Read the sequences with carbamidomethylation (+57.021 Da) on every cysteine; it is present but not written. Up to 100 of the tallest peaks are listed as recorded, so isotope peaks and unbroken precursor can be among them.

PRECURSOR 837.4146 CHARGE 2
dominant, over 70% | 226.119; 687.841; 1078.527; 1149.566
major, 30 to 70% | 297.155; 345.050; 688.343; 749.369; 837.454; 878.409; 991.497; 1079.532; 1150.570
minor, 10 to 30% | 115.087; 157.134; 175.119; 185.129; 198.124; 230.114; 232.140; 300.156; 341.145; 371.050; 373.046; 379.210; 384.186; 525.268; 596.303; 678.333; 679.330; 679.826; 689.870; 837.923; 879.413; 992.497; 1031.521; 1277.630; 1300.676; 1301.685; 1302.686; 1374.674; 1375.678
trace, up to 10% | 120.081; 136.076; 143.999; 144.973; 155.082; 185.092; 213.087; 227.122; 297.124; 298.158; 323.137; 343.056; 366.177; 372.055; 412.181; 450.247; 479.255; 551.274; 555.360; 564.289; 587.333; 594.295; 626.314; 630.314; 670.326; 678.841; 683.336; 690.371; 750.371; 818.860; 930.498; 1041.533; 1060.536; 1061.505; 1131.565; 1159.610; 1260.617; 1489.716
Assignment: LADPQASLEANNAFGR, probability 99%
Mods: none; Precursor error: -1.3 ppm; Share of listed intensity explained: 76%; Bond coverage: 14 of 15; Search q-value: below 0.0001; Protein: Lipoprotein (MXAN_1162, Q1DD51); Residues: 1191-1206; Species: Myxococcus xanthus; Observed mass: 1672.815 Da; Residues whose order the peaks leave open: L1-A2
Peaks accounted for:
imm F	120.081
a2	157.134
y1	175.119
int DP-CO	185.092
b2	185.129
int PQ-CO	198.124
int DP	213.087
int PQ	226.119
int PQ isotope	227.122
y2	232.140
int PQA	297.155
int PQA isotope	298.158
b3	300.156
int DPQ	341.145
y3	379.210
int PQAS	384.186
int ADPQ	412.181
y4	450.247
b5	525.268
y5	564.289
b6	596.303
int PQASLE	626.314
y12-H2O^2+	630.314
y6	678.333
y13-NH3^2+	679.330
y13-NH3^2+ isotope	679.826
b7	683.336
y13^2+	687.841
y13^2+ isotope	688.343
y7	749.369
y7 isotope	750.371
y8	878.409
y8 isotope	879.413
y9	991.497
y9 isotope	992.497
y10-NH3	1061.505
y10	1078.527
y10 isotope	1079.532
y11-H2O	1131.565
y11	1149.566
y11 isotope	1150.570
y12	1277.630
y13	1374.674
y13 isotope	1375.678
y14	1489.716

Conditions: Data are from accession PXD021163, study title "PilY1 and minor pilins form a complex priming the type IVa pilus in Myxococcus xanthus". Sample origin: Myxococcus xanthus DK 1622. Enzymatic digestion was performed using trypsin. Instrument of acquisition: Q Exactive.